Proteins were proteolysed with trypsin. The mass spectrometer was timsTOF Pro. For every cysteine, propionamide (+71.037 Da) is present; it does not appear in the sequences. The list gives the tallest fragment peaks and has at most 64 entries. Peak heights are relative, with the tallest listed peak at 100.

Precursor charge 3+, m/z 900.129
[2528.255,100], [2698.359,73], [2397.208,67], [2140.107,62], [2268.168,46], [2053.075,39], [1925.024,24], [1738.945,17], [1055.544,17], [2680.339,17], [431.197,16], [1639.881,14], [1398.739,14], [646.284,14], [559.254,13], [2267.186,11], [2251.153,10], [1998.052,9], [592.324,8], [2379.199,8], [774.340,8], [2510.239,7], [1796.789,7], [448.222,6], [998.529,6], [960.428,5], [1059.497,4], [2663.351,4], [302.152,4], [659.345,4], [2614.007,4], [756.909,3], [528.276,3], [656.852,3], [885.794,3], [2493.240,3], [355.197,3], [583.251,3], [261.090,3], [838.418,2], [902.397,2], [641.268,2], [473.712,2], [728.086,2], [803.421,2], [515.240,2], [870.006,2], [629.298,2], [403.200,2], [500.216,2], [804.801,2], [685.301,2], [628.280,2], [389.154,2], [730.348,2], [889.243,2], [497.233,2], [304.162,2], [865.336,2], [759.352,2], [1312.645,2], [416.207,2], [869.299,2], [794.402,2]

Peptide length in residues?
24 residues in total.

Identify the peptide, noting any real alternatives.
AVMEQSGAWVQLSQKPEGINLQER
Confidence: very strong

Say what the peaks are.
  261.090 ME internal
  302.152 b3
  304.162 y2
  355.197 KPE internal
  403.200 a4
  431.197 b4
  528.276 y9++
  559.254 b5
  592.324 y10++
  628.280 b6-H2O
  646.284 b6
  659.345 y5
  685.301 b7-H2O
  774.340 b8
  960.428 b9
  998.529 y17++
  1055.544 y9
  1059.497 b10
  1398.739 y12
  1639.881 y14
  1738.945 y15
  1925.024 y16
  2053.075 y18
  2140.107 y19
  2251.153 y20-NH3
  2268.168 y20
  2379.199 y21-H2O
  2397.208 y21
  2510.239 y22-H2O
  2528.255 y22
  2698.359 precursor

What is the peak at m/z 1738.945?
It is y15 at m/z 1738.945: the last 15 residues (VQLSQKPEGINLQER), charge 1+.